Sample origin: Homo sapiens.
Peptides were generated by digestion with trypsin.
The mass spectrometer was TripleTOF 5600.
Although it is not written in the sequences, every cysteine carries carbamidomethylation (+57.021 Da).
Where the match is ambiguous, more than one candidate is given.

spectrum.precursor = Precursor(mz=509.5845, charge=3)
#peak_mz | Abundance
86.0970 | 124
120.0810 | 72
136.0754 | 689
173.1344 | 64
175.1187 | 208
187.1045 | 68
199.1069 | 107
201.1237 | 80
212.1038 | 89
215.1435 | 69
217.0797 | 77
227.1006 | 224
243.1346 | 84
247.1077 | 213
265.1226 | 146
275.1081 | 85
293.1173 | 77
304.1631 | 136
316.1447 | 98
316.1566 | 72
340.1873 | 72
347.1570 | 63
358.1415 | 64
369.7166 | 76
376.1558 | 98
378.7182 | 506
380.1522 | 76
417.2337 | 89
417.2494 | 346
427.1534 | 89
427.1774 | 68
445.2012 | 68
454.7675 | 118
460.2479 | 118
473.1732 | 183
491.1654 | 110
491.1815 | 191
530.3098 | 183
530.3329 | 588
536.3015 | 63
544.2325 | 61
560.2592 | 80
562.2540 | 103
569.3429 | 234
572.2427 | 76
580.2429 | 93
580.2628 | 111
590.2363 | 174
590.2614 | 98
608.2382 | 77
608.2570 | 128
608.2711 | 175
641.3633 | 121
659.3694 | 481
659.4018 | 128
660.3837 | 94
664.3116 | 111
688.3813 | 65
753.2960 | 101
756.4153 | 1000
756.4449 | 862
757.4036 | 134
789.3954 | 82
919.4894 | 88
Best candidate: EYTDVYPEIIER
Certainty: 0.99
PTMs: none | Error: +1.1 ppm | Matched intensity: 57% | Bonds covered: 8 of 11 | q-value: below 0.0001 | Observed mass: 1525.732 Da
Identified fragments: {"86.0970": "imm. L/I", "136.0754": "imm. Y", "175.1187": "y1", "199.1069": "internal PE-CO", "227.1006": "internal PE", "243.1346": "internal EI", "265.1226": "a2", "275.1081": "b2-H2O", "293.1173": "b2", "304.1631": "y2", "340.1873": "internal PEI", "369.7166": "y6-H2O²⁺", "376.1558": "b3-H2O", "378.7182": "y6²⁺", "417.2494": "y3", "460.2479": "y7²⁺", "491.1815": "b4-H2O", "530.3329": "y4", "580.2628": "a5", "590.2363": "b5-H2O", "608.2570": "b5", "641.3633": "y5-H2O", "659.3694": "y5", "753.2960": "b6-H2O", "756.4153": "y6", "919.4894": "y7"}